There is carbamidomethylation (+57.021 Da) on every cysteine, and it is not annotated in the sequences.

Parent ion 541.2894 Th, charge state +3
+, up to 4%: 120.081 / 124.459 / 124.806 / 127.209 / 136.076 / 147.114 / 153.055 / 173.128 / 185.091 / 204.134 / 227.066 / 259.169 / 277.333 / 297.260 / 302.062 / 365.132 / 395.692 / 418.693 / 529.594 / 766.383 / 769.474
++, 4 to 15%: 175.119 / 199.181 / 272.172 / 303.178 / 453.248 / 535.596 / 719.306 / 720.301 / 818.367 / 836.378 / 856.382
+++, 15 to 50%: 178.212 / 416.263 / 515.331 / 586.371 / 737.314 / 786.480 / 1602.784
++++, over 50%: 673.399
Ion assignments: imm. Y at 136.076; y1 at 175.119; y2 at 303.178; y3 at 416.263; y4 at 515.331; y5 at 586.371; y6 at 673.399; b6-H2O at 719.306; b6 at 737.314; y7 at 786.480; b7-H2O at 818.367; b7 at 836.378
Call: QTYTQDVLSAVLQR [near certain, 99%]
Modified residues: none
Chemical formula: C70H116N20O24
Theoretical neutral mass: 1620.8471 Da
Share of listed intensity explained: 68%
Bonds covered: 8 of 13
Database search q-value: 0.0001
Order taken from the database: Q1-D6

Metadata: The study covers Spodoptera frugiperda and Trichoplusia ni. The sample: strain: High Five; material: cells; extract: tryptic peptides, high pH reversed-phase prefractionated; method: MaxQuant Andromeda peak list, HCD FTMS. Digestion enzyme: trypsin. Peaks come from MaxQuant's processed lists, in which most multiply charged fragments are given as 1+.